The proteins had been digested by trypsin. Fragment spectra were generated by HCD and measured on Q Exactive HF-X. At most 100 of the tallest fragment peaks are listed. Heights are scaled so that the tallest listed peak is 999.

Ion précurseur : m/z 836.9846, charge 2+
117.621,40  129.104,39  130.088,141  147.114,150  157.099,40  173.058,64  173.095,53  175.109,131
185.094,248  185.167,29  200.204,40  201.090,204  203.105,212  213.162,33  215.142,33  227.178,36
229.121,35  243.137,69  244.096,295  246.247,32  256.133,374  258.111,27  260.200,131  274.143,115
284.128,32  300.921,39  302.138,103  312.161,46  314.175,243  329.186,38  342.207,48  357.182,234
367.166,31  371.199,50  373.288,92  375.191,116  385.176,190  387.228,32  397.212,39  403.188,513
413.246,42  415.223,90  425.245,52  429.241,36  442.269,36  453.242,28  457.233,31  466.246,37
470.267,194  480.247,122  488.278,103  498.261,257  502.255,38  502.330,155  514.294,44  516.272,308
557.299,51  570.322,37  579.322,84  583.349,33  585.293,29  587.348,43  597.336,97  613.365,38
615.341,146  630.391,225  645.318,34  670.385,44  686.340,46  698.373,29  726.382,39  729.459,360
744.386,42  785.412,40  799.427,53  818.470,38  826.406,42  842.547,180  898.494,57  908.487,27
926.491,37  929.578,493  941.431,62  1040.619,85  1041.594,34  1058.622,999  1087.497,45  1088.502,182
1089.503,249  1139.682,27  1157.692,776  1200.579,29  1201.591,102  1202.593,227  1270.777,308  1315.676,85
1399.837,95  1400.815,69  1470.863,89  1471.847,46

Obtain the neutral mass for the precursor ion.
In daltons, 1671.955, from (m/z − 1.00728) × 2.

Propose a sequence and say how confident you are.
{"TTAELVESLVQEIIK": "99%"}

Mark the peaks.
1058.622 = y9, 1157.692 = y10, 403.188 = b4, 929.578 = y8, 256.133 = b3-H2O, 729.459 = y6, 1270.777 = y11, 516.272 = b5, 498.261 = b5-H2O, 185.094 = b2-H2O, 314.175 = internal AEL, 357.182 = internal VQE, 630.391 = y5, 203.105 = b2, 201.090 = internal AE, 470.267 = internal LVQE, 385.176 = b4-H2O, 842.547 = y7, 502.330 = y4, 147.114 = y1, 615.341 = b6, 130.088 = y1-NH3, 260.200 = y2, 175.109 = a2, 375.191 = a4, 274.143 = b3, 302.138 = internal TAE, 488.278 = a5, 597.336 = b6-H2O, 373.288 = y3, 415.223 = internal TAEL, 1470.863 = y13, 1040.619 = y9-H2O, 243.137 = internal EL, 173.095 = internal TA, 371.199 = internal QEI, 342.207 = internal ELV, 587.348 = a6, 744.386 = b7, 413.246 = internal AELV, 726.382 = b7-H2O, 129.104 = y1-H2O, 613.365 = y5-NH3, 926.491 = b9-H2O, 429.241 = internal LVES, 227.178 = internal II, 229.121 = internal VE, 1041.594 = y9-NH3, 215.142 = internal EL-CO, 213.162 = internal LV, 284.128 = internal TAE-H2O, 185.167 = internal LV-CO, 258.111 = internal QE, 1139.682 = y10-H2O

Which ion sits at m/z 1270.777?
m/z 1270.777, ion y11, the last 11 residues (LVESLVQEIIK), charge 1+.

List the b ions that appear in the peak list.
b2, b3, b4, b5, b6 and b7.

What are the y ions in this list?
y1, y2, y3, y4, y5, y6, y7, y8, y9, y10, y11 and y13.